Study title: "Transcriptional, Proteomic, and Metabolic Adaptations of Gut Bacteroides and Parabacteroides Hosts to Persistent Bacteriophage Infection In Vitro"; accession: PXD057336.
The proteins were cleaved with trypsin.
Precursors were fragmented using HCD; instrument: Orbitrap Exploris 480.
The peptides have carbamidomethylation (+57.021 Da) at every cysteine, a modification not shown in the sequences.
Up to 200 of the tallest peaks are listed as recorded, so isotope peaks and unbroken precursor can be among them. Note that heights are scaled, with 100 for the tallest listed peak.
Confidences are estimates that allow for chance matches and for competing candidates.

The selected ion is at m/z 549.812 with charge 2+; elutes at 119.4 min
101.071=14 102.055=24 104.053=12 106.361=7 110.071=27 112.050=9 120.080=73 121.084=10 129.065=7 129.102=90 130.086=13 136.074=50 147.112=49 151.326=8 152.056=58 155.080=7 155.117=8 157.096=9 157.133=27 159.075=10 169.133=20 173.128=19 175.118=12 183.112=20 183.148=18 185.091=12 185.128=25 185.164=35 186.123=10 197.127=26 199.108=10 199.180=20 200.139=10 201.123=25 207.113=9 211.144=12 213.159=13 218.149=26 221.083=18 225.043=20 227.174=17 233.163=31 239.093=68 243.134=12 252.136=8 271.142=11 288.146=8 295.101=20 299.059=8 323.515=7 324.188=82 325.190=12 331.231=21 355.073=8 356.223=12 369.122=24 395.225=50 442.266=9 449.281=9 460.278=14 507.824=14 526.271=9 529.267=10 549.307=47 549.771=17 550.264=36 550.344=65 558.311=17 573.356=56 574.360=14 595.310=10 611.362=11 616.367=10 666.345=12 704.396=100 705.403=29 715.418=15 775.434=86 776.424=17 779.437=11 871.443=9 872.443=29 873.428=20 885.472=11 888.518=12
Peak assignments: 147.112 [y1], 218.149 [y2], 331.231 [y3], 460.278 [y4], 573.356 [y5], 704.396 [y6], 775.434 [y7], 888.518 [y8], 324.188 [b3], 395.225 [b4], 526.271 [b5], 129.102 [y1-H2O], 130.086 [y1-NH3], 200.139 [y2-H2O], 201.123 [y2-NH3], 442.266 [y4-H2O], 183.112 [a2], 101.071 [immonium Q], 102.055 [immonium E], 104.053 [immonium M], 325.190 [b3 13C], 574.360 [y5 13C], 705.403 [y6 13C]
What it could be: {"[-17.0265]-QVLAMLELAK": 0.99}
Molecular formula: C50H87N11O14S
Monoisotopic mass: 1097.6155 Da
Explained intensity: 39%
Cleavages seen: 8 of 9
Order not fixed by the main ion series: Q1-V2